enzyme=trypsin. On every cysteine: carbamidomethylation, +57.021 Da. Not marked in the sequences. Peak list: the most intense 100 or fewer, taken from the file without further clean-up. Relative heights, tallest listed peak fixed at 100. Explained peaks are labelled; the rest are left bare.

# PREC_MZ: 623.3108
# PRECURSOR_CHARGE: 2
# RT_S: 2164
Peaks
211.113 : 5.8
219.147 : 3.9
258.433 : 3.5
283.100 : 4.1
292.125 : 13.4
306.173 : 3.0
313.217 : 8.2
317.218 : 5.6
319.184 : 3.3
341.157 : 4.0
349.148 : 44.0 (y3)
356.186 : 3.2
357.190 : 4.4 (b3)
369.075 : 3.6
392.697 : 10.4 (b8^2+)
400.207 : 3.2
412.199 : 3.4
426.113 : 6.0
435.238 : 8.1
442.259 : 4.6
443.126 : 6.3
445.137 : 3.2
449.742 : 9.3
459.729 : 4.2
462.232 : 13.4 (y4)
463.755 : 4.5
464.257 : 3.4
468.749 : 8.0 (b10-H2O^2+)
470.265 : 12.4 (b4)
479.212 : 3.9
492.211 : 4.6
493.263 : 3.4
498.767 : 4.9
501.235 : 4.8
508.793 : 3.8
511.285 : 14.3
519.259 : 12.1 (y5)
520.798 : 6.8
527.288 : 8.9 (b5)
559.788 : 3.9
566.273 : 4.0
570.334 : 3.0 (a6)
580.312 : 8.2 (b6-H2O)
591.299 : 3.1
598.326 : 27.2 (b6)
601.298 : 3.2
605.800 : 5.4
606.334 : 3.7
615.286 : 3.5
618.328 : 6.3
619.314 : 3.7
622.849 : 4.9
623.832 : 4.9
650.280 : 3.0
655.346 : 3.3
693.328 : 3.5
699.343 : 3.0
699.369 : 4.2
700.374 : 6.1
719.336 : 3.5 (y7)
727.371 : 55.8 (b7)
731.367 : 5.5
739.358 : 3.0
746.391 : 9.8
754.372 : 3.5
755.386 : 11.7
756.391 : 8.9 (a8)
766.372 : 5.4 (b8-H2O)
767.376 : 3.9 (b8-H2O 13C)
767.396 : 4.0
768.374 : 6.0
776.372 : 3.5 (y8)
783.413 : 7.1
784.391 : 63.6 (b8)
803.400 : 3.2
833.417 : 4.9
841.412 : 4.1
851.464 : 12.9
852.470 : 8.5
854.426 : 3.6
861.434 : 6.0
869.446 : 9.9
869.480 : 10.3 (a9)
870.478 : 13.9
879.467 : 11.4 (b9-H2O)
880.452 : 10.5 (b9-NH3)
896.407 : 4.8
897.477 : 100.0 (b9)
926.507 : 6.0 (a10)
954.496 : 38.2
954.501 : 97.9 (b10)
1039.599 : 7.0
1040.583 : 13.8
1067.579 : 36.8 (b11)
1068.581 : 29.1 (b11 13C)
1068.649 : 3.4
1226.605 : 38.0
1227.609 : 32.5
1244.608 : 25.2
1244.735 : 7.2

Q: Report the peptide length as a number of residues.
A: Length: 12 residues.

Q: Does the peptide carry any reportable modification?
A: No.

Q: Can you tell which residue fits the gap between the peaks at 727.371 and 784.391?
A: Delta = 57.020; match: glycine (G) (residue mass 57.021).

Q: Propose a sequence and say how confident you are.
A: ARELGAEGIGLC
Confidence: 99%

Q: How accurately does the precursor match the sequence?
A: m/z (calc) = 623.3164; error = -9.0 ppm.